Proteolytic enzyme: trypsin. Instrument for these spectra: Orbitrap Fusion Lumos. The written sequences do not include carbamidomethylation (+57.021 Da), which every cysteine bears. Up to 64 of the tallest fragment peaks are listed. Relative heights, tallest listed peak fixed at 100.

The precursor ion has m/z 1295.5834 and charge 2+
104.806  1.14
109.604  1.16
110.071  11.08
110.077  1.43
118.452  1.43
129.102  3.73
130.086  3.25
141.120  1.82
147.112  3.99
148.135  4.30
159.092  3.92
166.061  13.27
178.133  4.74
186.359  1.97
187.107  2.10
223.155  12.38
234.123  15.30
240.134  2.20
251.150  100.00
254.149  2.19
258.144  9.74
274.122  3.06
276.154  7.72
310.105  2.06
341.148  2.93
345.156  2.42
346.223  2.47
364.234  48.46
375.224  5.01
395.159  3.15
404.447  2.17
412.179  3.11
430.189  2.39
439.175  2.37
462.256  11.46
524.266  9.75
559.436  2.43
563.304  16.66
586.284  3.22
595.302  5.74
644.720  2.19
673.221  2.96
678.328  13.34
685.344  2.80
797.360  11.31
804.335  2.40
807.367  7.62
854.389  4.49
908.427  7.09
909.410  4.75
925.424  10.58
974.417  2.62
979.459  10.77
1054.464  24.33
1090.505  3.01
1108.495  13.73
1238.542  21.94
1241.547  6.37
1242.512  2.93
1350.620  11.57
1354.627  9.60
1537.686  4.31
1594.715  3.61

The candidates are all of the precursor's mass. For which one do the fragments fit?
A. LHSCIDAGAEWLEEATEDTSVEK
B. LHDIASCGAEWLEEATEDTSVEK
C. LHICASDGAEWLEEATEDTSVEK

Option C: LHICASDGAEWLEEATEDTSVEK. b and y ions matched in the spectrum: 16 for A, 16 for B and 19 for C.

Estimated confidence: 0.99
What each peak is:
| m/z | ion |
|---|---|
| 110.071 | imm H |
| 129.102 | y1-H2O |
| 130.086 | y1-NH3 |
| 147.112 | y1 |
| 159.092 | imm W |
| 187.107 | internal-SV |
| 223.155 | a2 |
| 251.150 | b2 |
| 258.144 | y2-H2O |
| 274.122 | internal-IC |
| 276.154 | y2 |
| 345.156 | internal-ICA |
| 346.223 | b3-H2O |
| 364.234 | b3 |
| 375.224 | y3 |
| 462.256 | y4 |
| 524.266 | b4 |
| 563.304 | y5 |
| 595.302 | b5 |
| 678.328 | y6 |
| 797.360 | b7 |
| 807.367 | y7 |
| 854.389 | b8 |
| 908.427 | y8 |
| 925.424 | b9 |
| 979.459 | y9 |
| 1054.464 | b10 |
| 1090.505 | y10-H2O |
| 1108.495 | y10 |
| 1350.620 | y12 |